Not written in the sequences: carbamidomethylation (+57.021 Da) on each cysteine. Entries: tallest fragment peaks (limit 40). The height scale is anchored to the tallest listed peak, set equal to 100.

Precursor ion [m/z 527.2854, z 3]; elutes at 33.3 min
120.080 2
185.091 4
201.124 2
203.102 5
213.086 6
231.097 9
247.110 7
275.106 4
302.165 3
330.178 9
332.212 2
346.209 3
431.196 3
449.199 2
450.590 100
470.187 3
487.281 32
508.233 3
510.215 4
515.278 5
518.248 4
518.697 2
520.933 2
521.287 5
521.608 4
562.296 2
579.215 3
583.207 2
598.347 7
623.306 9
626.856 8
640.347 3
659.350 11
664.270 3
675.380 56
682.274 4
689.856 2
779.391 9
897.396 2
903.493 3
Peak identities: a_2 = 203.102 | b_2-H2O = 213.086 | b_2 = 231.097 | y_6++ = 330.178 | y_13+++ = 450.590 | parent-H2O+++ = 521.287 | parent-NH3+++ = 521.608 | y_5 = 562.296 | y_11++ = 598.347 | y_12++ = 626.856 | y_6 = 659.350 | y_13++ = 675.380 | b_9-H2O = 903.493
Best match: ETPGPTKPLPWTAGK
How sure: probable, 90%
Mods: none; Formula: C73H114N18O21; Error: -3.9 ppm; Bonds covered: 5 of 14; Order taken from the database: E1-T2, P5-L9, W11-K15

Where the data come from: Fragmentation was carried out by HCD. Origin: chemical peptide synthesis.